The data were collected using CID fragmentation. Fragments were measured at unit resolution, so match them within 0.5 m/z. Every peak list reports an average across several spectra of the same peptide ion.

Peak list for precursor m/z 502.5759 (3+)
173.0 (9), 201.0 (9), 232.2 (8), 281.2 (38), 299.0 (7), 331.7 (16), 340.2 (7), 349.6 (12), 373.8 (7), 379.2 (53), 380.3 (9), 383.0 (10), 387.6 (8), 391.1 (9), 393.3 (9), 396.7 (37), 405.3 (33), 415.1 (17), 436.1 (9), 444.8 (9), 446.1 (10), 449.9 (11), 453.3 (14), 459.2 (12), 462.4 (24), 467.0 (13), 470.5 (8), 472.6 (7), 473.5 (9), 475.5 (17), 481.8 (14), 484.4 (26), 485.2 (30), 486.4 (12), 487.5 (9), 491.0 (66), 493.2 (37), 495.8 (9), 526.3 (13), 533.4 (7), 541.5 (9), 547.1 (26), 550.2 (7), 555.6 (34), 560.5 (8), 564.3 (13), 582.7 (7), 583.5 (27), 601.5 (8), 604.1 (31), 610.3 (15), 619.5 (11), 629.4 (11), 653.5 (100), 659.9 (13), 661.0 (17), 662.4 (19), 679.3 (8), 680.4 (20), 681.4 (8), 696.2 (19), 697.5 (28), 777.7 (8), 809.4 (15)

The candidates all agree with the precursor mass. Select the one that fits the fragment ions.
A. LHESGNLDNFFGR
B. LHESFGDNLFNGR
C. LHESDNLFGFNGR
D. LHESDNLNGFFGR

D, namely LHESDNLNGFFGR. Counting the matched b and y ions gives 7 for A, 5 for B, 12 for C and 14 for D.

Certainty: almost certain
Assignments: y2 = 232.2, y3 = 379.2, b7++ = 405.3, b8++ = 462.4, b9++ = 491.0, y4 = 526.3, y5 = 583.5, b6 = 696.2, b7 = 809.4